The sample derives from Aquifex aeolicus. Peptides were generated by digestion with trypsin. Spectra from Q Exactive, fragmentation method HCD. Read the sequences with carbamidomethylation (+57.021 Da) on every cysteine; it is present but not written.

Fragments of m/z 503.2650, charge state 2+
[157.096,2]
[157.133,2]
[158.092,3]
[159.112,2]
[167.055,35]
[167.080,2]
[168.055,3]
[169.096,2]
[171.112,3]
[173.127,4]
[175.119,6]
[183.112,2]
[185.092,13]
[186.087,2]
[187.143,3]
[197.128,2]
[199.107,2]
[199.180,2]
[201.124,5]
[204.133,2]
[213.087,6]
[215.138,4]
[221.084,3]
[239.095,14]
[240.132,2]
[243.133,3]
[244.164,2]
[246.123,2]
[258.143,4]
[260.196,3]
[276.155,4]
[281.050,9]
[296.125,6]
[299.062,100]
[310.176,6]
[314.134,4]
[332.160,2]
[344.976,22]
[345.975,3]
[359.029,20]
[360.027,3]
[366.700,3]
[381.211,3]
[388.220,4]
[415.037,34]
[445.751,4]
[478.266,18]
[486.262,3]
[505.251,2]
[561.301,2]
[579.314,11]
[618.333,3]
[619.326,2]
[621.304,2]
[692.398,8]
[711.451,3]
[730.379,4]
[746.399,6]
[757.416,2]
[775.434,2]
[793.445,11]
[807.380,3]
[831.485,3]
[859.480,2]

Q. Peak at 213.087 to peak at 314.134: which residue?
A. Here the gap is 101.047, a match for threonine (T) with its residue mass of 101.048.

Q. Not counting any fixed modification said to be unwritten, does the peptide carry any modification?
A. The answer is no.

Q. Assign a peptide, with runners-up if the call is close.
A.
1. DPTLTPAYK	almost certain

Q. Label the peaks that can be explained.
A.
310.18: y(2)
381.21: y(3)
478.27: y(4)
579.31: y(5)
692.40: y(6)
793.45: y(7)
445.75: y(8)++
213.09: b(2)
314.13: b(3)
561.30: y(5)-H2O
775.43: y(7)-H2O
388.22: y(7)-H2O++
296.13: b(3)-H2O
185.09: a(2)
332.16: int(PAY)

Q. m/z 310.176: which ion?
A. The identity of the m/z 310.176 peak is y(2): the last 2 residues (YK), charge 1+.